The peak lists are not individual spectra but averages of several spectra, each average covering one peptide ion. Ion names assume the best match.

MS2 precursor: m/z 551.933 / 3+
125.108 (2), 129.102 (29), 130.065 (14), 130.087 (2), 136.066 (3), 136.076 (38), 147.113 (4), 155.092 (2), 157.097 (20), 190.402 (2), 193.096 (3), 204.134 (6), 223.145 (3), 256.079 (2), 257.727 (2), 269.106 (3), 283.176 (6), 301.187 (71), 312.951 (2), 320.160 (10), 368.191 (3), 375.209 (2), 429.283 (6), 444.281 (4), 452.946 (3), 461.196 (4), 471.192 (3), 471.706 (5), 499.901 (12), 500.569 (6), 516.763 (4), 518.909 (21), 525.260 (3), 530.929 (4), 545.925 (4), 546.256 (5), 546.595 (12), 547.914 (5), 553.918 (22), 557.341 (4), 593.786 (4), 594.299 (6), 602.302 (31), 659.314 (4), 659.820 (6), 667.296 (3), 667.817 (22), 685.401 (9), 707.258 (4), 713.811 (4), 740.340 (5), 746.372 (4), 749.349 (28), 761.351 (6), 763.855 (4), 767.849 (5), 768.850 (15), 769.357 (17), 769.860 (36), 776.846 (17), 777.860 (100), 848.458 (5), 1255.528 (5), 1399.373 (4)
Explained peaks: 129.102: a2, 130.087: y1-NH3, 136.076: imm. Y, 147.113: y1, 157.097: b2, 204.134: y2, 283.176: y3-H2O, 301.187: y3, 320.160: b3, 429.283: y4, 499.901: y11+++, 518.909: y12+++, 545.925: precursor-H2O+++, 546.256: precursor-NH3+++, 557.341: y5, 594.299: y9++, 667.817: y10++, 685.401: y6, 749.349: y11++, 777.860: y12++, 848.458: y7
Best hit: VGYM[Oxidation]HW[Oxidation]YQQKPGK
Reliability: 0.55
Lower-ranked matches: VGYM[Oxidation]H[Oxidation]WYQQKPGK (0.30); VGYMH[Oxidation]W[Oxidation]YQQKPGK (0.15)
The peaks do not settle the modification site.

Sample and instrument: Spectra were acquired by HCD fragmentation.